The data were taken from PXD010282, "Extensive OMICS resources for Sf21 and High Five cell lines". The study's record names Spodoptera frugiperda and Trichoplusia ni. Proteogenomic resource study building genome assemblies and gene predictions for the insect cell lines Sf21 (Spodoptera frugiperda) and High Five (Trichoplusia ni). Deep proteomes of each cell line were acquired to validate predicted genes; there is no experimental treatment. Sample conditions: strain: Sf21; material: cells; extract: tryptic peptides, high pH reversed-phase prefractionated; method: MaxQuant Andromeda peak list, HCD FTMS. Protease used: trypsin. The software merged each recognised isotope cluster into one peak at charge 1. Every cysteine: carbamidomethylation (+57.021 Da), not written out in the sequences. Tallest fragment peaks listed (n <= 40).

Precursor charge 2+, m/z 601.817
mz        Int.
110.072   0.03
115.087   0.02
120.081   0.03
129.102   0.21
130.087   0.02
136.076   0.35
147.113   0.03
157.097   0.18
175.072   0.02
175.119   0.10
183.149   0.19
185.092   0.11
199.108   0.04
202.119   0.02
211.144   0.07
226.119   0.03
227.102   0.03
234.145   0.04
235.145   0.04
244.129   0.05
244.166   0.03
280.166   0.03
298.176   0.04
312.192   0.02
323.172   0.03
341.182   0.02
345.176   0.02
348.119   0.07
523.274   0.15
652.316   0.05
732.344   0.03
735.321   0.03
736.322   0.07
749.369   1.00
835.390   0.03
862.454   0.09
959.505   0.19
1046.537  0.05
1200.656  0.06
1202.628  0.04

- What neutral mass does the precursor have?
  1201.619 Da, obtained as 2 × (m/z − 1.00728).

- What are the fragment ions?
  y7 (749.369); a2 (129.102); int(PL-CO) (183.149); y9 (959.505); b2 (157.097); y5 (523.274); int(SP) (185.092); y1 (175.119); y8 (862.454); int(PL) (211.144); y6 (652.316); y10 (1046.537); b3 (244.129); int(PE-CO) (199.108); int(SPL) (298.176); parent (1202.628); y7-NH3 (732.344); b4-H2O (323.172); b3-H2O (226.119); int(SPL-H2O) (280.166); int(PE) (227.102); immonium H (110.072); b4 (341.182)

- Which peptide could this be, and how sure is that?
  1. GVSPLPEGGPHR, probability 0.99

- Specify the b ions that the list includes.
  b2, b3 and b4.